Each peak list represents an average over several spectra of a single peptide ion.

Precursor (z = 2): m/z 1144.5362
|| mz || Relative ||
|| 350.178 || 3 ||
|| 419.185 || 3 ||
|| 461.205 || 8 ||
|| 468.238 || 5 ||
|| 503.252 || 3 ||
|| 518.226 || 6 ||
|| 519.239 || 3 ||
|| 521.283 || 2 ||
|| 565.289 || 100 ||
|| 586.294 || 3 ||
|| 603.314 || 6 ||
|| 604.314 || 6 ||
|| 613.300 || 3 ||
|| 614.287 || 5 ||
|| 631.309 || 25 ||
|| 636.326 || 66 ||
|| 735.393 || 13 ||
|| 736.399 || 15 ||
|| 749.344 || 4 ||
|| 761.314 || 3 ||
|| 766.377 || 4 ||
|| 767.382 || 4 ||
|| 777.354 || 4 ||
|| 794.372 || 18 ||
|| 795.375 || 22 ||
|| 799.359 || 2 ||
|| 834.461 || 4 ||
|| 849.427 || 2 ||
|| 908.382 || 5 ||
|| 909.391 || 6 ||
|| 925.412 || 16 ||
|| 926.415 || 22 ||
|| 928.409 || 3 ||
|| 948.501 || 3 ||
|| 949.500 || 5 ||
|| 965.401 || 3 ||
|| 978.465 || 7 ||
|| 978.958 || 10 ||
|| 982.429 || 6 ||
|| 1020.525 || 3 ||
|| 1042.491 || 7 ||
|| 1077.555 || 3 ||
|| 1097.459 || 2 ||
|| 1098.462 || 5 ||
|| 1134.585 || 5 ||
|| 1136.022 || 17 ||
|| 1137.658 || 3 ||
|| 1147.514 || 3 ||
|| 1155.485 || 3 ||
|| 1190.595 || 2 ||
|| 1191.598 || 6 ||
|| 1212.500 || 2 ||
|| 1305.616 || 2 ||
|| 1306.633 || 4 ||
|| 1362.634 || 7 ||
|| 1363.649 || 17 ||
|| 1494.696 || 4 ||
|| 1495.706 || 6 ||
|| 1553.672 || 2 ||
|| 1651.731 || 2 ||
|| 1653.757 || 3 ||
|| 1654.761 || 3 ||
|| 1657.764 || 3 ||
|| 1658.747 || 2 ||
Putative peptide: GFQQGLYMGN[+0.9840]GGGAN[+0.9840]VVAPGYTK (confidence 0.99)
Annotation:
468.238 → y4
565.289 → y5
636.326 → y6
735.393 → y7
834.461 → y8
949.500 → y9
1020.525 → y10
1077.555 → y11
1134.585 → y12
1191.598 → y13
1306.633 → y14
1363.649 → y15
1494.696 → y16
1657.764 → y17
978.465 → y20²⁺
1042.491 → y21²⁺
461.205 → b4
518.226 → b5
631.309 → b6
794.372 → b7
925.412 → b8
982.429 → b9
1097.459 → b10
1553.672 → b16
613.300 → b6-H2O
614.287 → b6-NH3
777.354 → b7-NH3
908.382 → b8-NH3
965.401 → b9-NH3
603.314 → a6
766.377 → a7
1136.022 → prec-NH3²⁺
419.185 → PGYT internal
978.958 → y20²⁺ iso1
1495.706 → y16 iso1
1658.747 → y17 iso1

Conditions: Source species: Zea mays. Fragmentation was done with CID.